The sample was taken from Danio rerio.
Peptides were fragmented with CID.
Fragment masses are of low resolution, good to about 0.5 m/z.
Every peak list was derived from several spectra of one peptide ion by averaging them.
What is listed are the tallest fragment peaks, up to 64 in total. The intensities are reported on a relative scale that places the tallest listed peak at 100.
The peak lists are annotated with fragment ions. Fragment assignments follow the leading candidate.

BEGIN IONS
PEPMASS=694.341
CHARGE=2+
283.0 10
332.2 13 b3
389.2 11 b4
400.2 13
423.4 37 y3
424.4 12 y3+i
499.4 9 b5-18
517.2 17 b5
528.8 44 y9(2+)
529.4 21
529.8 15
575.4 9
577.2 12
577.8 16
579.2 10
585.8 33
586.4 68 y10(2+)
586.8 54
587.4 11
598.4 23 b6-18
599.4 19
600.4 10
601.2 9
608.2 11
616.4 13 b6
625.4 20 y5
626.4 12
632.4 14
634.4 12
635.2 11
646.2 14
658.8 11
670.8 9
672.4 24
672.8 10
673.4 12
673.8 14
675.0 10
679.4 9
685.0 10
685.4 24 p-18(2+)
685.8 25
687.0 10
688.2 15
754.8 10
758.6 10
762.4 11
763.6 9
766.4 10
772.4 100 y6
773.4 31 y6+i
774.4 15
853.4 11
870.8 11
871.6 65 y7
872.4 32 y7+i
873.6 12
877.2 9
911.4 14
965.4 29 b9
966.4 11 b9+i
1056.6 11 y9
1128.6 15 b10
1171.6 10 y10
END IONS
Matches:
* TDDGKVFSDYLK (0.99)
Elemental formula: C62H94N14O22 | Bonds covered: 8 of 11